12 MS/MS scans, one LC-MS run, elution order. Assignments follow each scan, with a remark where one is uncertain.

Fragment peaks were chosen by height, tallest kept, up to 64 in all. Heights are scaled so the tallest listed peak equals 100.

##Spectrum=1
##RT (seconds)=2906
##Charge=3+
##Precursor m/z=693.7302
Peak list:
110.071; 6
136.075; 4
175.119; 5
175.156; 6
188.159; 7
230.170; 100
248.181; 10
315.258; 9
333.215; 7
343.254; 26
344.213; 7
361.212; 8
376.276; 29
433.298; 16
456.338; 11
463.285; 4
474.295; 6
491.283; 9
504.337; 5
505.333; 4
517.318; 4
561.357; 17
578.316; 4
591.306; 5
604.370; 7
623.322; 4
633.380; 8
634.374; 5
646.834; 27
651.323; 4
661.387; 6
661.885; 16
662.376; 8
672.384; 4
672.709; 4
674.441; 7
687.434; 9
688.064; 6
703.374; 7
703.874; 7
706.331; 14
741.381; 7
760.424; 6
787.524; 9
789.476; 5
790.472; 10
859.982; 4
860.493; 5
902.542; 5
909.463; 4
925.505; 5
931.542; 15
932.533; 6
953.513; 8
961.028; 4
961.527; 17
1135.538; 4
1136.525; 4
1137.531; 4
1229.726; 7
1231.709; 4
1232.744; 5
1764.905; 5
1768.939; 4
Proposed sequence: (+229.16)-MTEDNK(+229.16)DLIQGK(+229.16)
Match confidence: 99%
Ions assigned: 230.170 -> cleaved tag; 333.215 -> a(1); 361.212 -> b(1); 376.276 -> y(1); 433.298 -> y(2); 561.357 -> y(3); 591.306 -> b(3); 646.834 -> b(7)++; 674.441 -> y(4); 687.434 -> y(8)++; 703.374 -> b(8)++; 703.874 -> b(8)++ iso1; 706.331 -> b(4); 787.524 -> y(5); 859.982 -> y(11)++

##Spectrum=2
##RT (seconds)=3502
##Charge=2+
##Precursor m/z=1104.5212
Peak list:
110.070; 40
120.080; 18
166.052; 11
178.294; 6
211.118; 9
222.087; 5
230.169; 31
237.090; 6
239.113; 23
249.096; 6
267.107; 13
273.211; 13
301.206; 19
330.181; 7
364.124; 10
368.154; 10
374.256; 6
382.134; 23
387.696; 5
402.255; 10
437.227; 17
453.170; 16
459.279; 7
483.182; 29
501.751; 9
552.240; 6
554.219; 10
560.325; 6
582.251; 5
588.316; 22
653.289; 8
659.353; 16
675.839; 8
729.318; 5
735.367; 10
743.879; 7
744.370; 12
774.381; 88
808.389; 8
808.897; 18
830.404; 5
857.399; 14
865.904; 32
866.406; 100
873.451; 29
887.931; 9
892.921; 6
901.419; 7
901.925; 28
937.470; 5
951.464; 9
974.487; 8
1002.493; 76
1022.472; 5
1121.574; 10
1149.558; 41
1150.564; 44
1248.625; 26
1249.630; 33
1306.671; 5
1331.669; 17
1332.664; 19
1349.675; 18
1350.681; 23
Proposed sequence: (+229.16)-ATGEADVEFVTHEDAVAAM(+15.99)
Match confidence: 99%
Ions assigned: 110.070 -> imm(H); 120.080 -> imm(F); 166.052 -> y(1); 211.118 -> internal-TH-CO; 230.169 -> cleaved tag; 237.090 -> y(2); 239.113 -> internal-TH; 249.096 -> internal-HE-H2O; 267.107 -> internal-HE; 273.211 -> a(1); 301.206 -> b(1); 364.124 -> internal-HED-H2O; 368.154 -> internal-THE; 374.256 -> a(2); 382.134 -> internal-HED; 402.255 -> b(2); 453.170 -> internal-HEDA; 459.279 -> b(3); 483.182 -> internal-THED; 560.325 -> a(4); 588.316 -> b(4); 659.353 -> b(5); 774.381 -> b(6); 808.389 -> b(13)++; 865.904 -> b(14)++; 873.451 -> b(7); 901.419 -> b(15)++; 1002.493 -> b(8); 1149.558 -> b(9); 1150.564 -> b(9) iso1; 1248.625 -> b(10); 1249.630 -> b(10) iso1; 1331.669 -> b(11)-H2O; 1332.664 -> b(11)-H2O iso1; 1349.675 -> b(11); 1350.681 -> b(11) iso1

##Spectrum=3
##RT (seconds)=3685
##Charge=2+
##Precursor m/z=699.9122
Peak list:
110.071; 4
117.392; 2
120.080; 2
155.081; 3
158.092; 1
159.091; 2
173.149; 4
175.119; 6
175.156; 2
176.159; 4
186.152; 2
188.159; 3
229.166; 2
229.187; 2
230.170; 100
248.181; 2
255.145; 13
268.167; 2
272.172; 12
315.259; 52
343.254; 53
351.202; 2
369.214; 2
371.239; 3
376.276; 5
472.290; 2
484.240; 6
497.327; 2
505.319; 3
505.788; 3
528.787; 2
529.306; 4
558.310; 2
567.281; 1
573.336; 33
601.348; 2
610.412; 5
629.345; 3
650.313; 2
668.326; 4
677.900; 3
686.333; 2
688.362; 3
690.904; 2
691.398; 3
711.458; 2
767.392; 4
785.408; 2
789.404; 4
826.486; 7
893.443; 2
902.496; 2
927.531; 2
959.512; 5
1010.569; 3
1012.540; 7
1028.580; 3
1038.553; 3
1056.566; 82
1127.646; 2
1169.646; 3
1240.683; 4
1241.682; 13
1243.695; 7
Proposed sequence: (+229.16)-IPGLTDTTVPR
Match confidence: 99%
Ions assigned: 155.081 -> internal-PG; 158.092 -> y(1)-NH3; 175.119 -> y(1); 230.170 -> cleaved tag; 255.145 -> y(2)-NH3; 268.167 -> internal-PGL; 272.172 -> y(2); 315.259 -> a(1); 343.254 -> b(1); 369.214 -> internal-PGLT; 371.239 -> y(3); 472.290 -> y(4); 484.240 -> internal-PGLTD; 497.327 -> b(3); 528.787 -> y(10)++; 573.336 -> y(5); 610.412 -> b(4); 688.362 -> y(6); 690.904 -> prec-H2O++; 691.398 -> prec-NH3++; 711.458 -> b(5); 789.404 -> y(7); 826.486 -> b(6); 902.496 -> y(8); 927.531 -> b(7); 959.512 -> y(9); 1010.569 -> b(8)-H2O; 1028.580 -> b(8); 1038.553 -> y(10)-H2O; 1056.566 -> y(10); 1127.646 -> b(9)

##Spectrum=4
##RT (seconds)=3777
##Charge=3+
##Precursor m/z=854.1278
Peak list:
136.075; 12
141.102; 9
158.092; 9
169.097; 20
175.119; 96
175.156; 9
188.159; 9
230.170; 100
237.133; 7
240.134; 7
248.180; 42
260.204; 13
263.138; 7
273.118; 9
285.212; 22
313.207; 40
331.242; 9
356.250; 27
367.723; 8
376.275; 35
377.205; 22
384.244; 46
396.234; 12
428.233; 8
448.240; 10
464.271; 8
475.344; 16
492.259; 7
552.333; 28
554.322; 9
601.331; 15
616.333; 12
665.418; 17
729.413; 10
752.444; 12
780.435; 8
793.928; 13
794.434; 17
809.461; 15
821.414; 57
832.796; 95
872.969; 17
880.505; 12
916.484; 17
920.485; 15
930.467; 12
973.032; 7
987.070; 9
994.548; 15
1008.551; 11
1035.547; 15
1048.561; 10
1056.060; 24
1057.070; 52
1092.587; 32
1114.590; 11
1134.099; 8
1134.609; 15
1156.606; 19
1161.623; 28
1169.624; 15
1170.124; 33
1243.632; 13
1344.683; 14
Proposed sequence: no confident match

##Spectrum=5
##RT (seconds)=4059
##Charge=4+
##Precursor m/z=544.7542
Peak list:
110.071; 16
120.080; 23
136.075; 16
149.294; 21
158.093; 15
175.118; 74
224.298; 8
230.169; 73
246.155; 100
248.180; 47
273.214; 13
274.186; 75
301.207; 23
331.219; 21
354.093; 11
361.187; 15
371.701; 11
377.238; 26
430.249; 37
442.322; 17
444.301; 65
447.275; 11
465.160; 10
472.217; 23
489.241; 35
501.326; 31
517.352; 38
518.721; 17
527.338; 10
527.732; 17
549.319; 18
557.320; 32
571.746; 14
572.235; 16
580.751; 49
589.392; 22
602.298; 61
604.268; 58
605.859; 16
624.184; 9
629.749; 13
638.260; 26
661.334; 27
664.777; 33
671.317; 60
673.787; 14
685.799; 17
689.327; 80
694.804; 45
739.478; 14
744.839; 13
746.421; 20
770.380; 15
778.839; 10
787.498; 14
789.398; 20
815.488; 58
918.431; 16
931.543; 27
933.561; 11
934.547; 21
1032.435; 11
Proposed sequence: (+229.16)-AEDGSVIDYELIDQDAR, carrying a calcium ion in place of two protons (+37.947 Da) at an undetermined site
Match confidence: 90%
Ions assigned: 136.075 -> imm(Y); 158.093 -> y(1)-NH3; 175.118 -> y(1); 230.169 -> cleaved tag; 246.155 -> y(2); 273.214 -> a(1); 301.207 -> b(1); 361.187 -> y(3); 430.249 -> b(2); 472.217 -> y(4)-NH3; 489.241 -> y(4); 571.746 -> y(9)-H2O++; 572.235 -> y(9)-NH3++; 580.751 -> y(9)++; 602.298 -> b(4); 604.268 -> y(5); 629.749 -> y(10)-NH3++; 638.260 -> y(10)++; 661.334 -> a(5); 671.317 -> b(5)-H2O; 685.799 -> y(11)-H2O++; 689.327 -> b(5); 694.804 -> y(11)++; 770.380 -> b(6)-H2O; 778.839 -> y(13)-H2O++

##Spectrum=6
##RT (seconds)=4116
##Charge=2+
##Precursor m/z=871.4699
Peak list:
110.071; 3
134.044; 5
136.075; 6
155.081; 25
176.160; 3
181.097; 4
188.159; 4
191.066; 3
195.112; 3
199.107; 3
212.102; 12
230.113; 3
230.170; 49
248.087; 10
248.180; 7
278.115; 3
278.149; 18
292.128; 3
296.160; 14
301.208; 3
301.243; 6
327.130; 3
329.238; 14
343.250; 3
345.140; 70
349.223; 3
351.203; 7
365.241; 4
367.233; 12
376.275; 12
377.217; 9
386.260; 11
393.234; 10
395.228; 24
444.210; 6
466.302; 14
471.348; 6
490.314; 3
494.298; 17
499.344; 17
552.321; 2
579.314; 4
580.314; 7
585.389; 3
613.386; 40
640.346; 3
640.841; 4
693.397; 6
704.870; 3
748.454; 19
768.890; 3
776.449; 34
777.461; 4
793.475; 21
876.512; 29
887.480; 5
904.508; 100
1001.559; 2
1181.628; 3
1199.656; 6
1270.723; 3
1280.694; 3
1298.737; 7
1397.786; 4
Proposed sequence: (+229.16)-VGINYQPPTVVPGGD
Match confidence: 99%
Ions assigned: 134.044 -> y(1); 136.075 -> imm(Y); 155.081 -> internal-PG; 181.097 -> internal-PT-H2O; 191.066 -> y(2); 195.112 -> internal-PP; 199.107 -> internal-PT; 212.102 -> internal-PGG; 230.170 -> cleaved tag; 248.087 -> y(3); 278.115 -> internal-NY; 278.149 -> internal-PPT-H2O; 292.128 -> internal-YQ; 296.160 -> internal-PPT; 301.243 -> a(1); 327.130 -> y(4)-H2O; 329.238 -> b(1); 345.140 -> y(4); 386.260 -> b(2); 395.228 -> internal-PPTV; 444.210 -> y(5); 471.348 -> a(3); 494.298 -> internal-PPTVV; 499.344 -> b(3); 585.389 -> a(4); 613.386 -> b(4); 748.454 -> a(5); 776.449 -> b(5); 876.512 -> a(6); 887.480 -> b(6)-NH3; 904.508 -> b(6); 1001.559 -> b(7); 1199.656 -> b(9); 1298.737 -> b(10); 1397.786 -> b(11)

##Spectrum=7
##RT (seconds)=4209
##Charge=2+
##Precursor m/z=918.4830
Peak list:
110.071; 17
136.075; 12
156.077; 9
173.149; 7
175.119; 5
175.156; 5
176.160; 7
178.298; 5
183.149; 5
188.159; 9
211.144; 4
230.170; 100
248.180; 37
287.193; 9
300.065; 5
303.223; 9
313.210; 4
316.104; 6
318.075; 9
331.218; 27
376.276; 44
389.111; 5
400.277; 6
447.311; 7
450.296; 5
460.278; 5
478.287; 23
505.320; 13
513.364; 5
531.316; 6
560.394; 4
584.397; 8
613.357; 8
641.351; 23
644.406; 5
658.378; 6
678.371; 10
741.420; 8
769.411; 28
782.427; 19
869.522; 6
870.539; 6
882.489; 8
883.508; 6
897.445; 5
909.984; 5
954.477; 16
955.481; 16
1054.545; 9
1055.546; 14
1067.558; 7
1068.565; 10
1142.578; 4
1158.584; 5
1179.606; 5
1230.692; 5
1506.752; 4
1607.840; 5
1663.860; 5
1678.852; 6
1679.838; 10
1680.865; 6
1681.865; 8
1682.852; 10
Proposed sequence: (+229.16)-TFYQIGDSW(+3.99)EK(+229.16)
Match confidence: 90%
Ions assigned: 136.075 -> imm(Y); 230.170 -> cleaved tag; 303.223 -> a(1); 331.218 -> b(1); 376.276 -> y(1); 450.296 -> a(2); 460.278 -> b(2)-H2O; 478.287 -> b(2); 505.320 -> y(2); 613.357 -> a(3); 641.351 -> b(3); 678.371 -> y(3)-NH3; 741.420 -> a(4); 769.411 -> b(4); 782.427 -> y(4); 882.489 -> b(5); 897.445 -> y(5); 954.477 -> y(6); 955.481 -> y(6) iso1; 1054.545 -> b(7); 1067.558 -> y(7); 1068.565 -> y(7) iso1

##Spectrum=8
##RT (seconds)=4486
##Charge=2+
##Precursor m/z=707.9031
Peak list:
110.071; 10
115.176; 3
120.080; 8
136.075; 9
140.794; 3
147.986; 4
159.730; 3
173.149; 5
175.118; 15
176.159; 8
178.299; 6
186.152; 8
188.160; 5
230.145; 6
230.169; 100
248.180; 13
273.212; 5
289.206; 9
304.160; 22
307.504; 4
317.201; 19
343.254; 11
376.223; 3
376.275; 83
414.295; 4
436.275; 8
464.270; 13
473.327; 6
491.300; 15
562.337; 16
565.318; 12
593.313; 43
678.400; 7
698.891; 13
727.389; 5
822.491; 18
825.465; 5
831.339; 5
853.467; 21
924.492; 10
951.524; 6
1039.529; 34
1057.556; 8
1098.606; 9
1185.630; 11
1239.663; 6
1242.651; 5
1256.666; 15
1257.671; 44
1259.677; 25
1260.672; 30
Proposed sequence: (+229.16)-SFELFADK(+229.16)
Match confidence: 98%
Ions assigned: 120.080 -> imm(F); 230.169 -> cleaved tag; 289.206 -> a(1); 317.201 -> b(1); 376.275 -> y(1); 436.275 -> a(2); 464.270 -> b(2); 491.300 -> y(2); 562.337 -> y(3); 565.318 -> a(3); 593.313 -> b(3); 698.891 -> prec-H2O++; 822.491 -> y(5); 825.465 -> a(5); 853.467 -> b(5); 924.492 -> b(6); 951.524 -> y(6); 1039.529 -> b(7); 1098.606 -> y(7)

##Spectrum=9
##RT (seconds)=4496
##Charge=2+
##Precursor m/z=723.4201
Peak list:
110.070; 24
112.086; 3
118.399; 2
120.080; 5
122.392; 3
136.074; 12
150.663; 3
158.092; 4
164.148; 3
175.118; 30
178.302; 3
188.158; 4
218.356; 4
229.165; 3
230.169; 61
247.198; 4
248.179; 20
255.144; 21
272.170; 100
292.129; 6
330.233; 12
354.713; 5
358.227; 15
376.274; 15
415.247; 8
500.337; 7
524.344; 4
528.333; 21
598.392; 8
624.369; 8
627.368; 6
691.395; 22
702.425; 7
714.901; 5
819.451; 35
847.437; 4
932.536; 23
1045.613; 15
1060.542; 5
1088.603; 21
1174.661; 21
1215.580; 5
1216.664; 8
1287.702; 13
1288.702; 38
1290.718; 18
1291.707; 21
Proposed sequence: (+229.16)-QGLYQLLEPR
Match confidence: 99%
Ions assigned: 112.086 -> imm(R-NH3); 136.074 -> imm(Y); 158.092 -> y(1)-NH3; 175.118 -> y(1); 230.169 -> cleaved tag; 255.144 -> y(2)-NH3; 272.170 -> y(2); 292.129 -> internal-YQ; 330.233 -> a(1); 358.227 -> b(1); 415.247 -> b(2); 500.337 -> a(3); 528.333 -> b(3); 691.395 -> b(4); 714.901 -> prec-NH3++; 819.451 -> b(5); 932.536 -> b(6); 1045.613 -> b(7); 1088.603 -> y(9); 1174.661 -> b(8)

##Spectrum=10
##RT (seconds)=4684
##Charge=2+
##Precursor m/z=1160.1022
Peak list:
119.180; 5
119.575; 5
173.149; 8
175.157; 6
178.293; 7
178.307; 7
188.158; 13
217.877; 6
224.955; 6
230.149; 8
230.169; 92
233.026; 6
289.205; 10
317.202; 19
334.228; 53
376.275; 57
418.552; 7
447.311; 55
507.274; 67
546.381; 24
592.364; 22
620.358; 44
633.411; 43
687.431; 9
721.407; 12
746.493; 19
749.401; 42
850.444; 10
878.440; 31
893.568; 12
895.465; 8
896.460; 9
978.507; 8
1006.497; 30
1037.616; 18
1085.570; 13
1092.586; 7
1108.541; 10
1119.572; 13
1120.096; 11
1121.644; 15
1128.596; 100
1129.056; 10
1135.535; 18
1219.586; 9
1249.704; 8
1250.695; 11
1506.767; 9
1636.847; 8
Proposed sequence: (+229.16)-SW(+3.99)IEEQEM(+15.99)GSFLSVAK(+229.16)
Match confidence: 90%
Ions assigned: 230.169 -> cleaved tag; 289.205 -> a(1); 317.202 -> b(1); 376.275 -> y(1); 447.311 -> y(2); 507.274 -> b(2); 546.381 -> y(3); 592.364 -> a(3); 620.358 -> b(3); 633.411 -> y(4); 721.407 -> a(4); 746.493 -> y(5); 749.401 -> b(4); 850.444 -> a(5); 878.440 -> b(5); 893.568 -> y(6); 978.507 -> a(6); 1006.497 -> b(6); 1037.616 -> y(8); 1135.535 -> b(7)

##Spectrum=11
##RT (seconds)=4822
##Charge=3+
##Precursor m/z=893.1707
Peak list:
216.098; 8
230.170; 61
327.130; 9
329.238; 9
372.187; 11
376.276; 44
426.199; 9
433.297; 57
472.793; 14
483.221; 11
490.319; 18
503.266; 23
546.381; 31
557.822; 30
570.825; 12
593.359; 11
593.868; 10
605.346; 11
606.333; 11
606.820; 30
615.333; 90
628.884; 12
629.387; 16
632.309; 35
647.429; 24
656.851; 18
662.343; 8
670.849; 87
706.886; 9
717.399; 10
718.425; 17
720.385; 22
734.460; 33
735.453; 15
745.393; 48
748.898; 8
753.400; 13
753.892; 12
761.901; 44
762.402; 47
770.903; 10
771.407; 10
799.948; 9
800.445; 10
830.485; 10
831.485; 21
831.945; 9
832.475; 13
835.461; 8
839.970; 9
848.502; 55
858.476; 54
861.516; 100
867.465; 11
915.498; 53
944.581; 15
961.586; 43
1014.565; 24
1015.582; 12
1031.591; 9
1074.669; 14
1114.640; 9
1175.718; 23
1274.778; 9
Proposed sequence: no reliable match

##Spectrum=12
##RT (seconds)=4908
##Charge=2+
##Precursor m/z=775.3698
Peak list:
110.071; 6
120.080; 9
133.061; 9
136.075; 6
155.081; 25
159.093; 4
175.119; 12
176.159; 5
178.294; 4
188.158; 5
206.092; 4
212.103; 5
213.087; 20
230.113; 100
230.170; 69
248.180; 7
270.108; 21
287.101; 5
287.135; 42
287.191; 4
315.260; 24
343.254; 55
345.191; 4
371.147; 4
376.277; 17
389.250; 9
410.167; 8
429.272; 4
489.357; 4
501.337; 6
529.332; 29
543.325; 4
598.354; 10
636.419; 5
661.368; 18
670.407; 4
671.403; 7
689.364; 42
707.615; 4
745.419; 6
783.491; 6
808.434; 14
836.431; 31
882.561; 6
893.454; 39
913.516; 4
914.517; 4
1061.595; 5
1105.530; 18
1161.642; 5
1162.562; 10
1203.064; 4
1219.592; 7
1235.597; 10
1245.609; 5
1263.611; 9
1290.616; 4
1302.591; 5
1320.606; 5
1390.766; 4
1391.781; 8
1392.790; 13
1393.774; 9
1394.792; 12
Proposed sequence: (+229.16)-IWC(+57.02)FGPDGTGPN
Match confidence: 99%
Ions assigned: 120.080 -> imm(F); 133.061 -> y(1); 155.081 -> internal-GP; 159.093 -> imm(W); 212.103 -> y(2)-H2O; 213.087 -> y(2)-NH3; 230.113 -> y(2); 230.170 -> cleaved tag; 270.108 -> y(3)-NH3; 287.135 -> y(3); 315.260 -> a(1); 343.254 -> b(1); 501.337 -> a(2); 529.332 -> b(2); 661.368 -> a(3); 689.364 -> b(3); 808.434 -> a(4); 836.431 -> b(4); 893.454 -> b(5); 1105.530 -> b(7); 1162.562 -> b(8); 1263.611 -> b(9)

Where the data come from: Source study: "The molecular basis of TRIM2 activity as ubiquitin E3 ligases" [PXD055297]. Species in the dataset: Homo sapiens and Mus musculus. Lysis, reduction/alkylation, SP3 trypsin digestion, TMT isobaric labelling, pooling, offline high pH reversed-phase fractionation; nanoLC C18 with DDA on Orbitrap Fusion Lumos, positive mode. Recorded for this sample: method: TMT isobaric labelling, high pH reversed-phase fractionation, nanoLC-MS/MS DDA; fraction: fraction 3. For digestion, trypsin was used. Fragmentation method: HCD.